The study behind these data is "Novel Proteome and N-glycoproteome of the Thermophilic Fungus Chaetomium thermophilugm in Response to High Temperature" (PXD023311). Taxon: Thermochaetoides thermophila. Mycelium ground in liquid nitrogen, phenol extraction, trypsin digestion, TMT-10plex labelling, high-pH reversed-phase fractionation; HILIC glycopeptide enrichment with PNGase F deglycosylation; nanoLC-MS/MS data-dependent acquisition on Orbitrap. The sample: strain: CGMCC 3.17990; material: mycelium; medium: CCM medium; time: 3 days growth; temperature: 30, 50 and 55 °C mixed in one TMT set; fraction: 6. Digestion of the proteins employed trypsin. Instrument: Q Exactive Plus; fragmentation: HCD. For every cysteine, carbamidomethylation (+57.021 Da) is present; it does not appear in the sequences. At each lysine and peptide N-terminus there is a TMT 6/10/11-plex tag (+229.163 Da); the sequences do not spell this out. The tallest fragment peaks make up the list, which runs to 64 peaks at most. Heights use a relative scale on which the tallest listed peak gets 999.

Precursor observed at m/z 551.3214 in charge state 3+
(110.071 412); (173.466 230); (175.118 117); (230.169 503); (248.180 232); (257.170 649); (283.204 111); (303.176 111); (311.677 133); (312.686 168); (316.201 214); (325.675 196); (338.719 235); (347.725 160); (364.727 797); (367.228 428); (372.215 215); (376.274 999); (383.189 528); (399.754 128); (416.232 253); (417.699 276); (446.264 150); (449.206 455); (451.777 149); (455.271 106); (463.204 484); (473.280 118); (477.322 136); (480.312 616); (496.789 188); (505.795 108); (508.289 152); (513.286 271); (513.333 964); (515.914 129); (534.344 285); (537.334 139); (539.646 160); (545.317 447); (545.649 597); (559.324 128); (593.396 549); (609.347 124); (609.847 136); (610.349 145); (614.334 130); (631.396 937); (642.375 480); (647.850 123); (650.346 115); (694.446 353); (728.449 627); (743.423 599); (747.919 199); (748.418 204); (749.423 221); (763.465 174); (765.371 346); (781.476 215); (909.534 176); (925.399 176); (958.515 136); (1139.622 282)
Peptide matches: {"HIITSQTEHK": "99%"}
PTMs: only the fixed ones; Intensity explained: 51%; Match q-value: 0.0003; Observed mass: 1650.942 Da
Ion assignments:
(110.071 412) [immonium H]; (173.466 230) [n/a]; (175.118 117) [n/a]; (230.169 503) [whole tag]; (248.180 232) [n/a]; (257.170 649) [y2++]; (283.204 111) [n/a]; (303.176 111) [n/a]; (311.677 133) [n/a]; (312.686 168) [y3-H2O++]; (316.201 214) [n/a]; (325.675 196) [n/a]; (338.719 235) [b4-H2O++]; (347.725 160) [b4++]; (364.727 797) [n/a]; (367.228 428) [b1]; (372.215 215) [y4++]; (376.274 999) [y1]; (383.189 528) [n/a]; (399.754 128) [n/a]; (416.232 253) [n/a]; (417.699 276) [n/a]; (446.264 150) [b6-H2O++]; (449.206 455) [n/a]; (451.777 149) [n/a]; (455.271 106) [b6++]; (463.204 484) [n/a]; (473.280 118) [n/a]; (477.322 136) [n/a]; (480.312 616) [b2]; (496.789 188) [b7-H2O++]; (505.795 108) [b7++]; (508.289 152) [n/a]; (513.286 271) [n/a]; (513.333 964) [y2]; (515.914 129) [n/a]; (534.344 285) [n/a]; (537.334 139) [n/a]; (539.646 160) [n/a]; (545.317 447) [precursor-H2O+++]; (545.649 597) [precursor-NH3+++]; (559.324 128) [n/a]; (593.396 549) [b3]; (609.347 124) [n/a]; (609.847 136) [n/a]; (610.349 145) [n/a]; (614.334 130) [n/a]; (631.396 937) [n/a]; (642.375 480) [y3]; (647.850 123) [n/a]; (650.346 115) [n/a]; (694.446 353) [b4]; (728.449 627) [n/a]; (743.423 599) [y4]; (747.919 199) [n/a]; (748.418 204) [n/a]; (749.423 221) [n/a]; (763.465 174) [b5-H2O]; (765.371 346) [n/a]; (781.476 215) [b5]; (909.534 176) [b6]; (925.399 176) [n/a]; (958.515 136) [y6]; (1139.622 282) [b8]
Looks chimeric with: DAPHDCPPGTK/3 at m/z 551.62, with 416.23 is b2, 477.32 is y2, 513.29 is b3, 534.34 is y3, 631.40 is y4, 650.35 is b4, 728.45 is y5, 765.37 is b5, 925.40 is b6